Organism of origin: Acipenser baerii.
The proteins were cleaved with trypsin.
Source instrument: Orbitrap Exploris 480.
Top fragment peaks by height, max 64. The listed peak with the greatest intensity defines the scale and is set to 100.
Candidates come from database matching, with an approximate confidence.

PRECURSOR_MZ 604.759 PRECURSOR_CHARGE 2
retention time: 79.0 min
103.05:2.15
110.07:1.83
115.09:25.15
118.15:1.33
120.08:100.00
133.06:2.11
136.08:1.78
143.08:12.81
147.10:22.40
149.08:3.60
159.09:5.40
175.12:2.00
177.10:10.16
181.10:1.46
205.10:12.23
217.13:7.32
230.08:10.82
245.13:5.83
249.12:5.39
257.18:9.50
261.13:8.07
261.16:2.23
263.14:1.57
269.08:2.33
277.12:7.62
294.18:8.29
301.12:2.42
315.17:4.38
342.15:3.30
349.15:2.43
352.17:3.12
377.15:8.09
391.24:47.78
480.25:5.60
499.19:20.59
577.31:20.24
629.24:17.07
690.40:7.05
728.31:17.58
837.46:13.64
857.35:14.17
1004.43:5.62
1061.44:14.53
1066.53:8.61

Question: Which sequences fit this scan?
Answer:
- FGFEVC[Methylthio]FEGK (prob. 99%)

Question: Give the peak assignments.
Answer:
120.08 → Imm-F
177.10 → a2
205.10 → b2
249.12 → int(FE-28)
277.12 → int(FE)
315.17 → y3-18
352.17 → b3
480.25 → y4
629.24 → y5
728.31 → y6
857.35 → y7
1004.43 → y8
1061.44 → y9

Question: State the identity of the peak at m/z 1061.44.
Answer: The peak at m/z 1061.44 is assigned to y9, which represents the last 9 residues (GFEVCFEGK), charge 1+.

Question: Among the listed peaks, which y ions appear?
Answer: y4, y5, y6, y7, y8 and y9.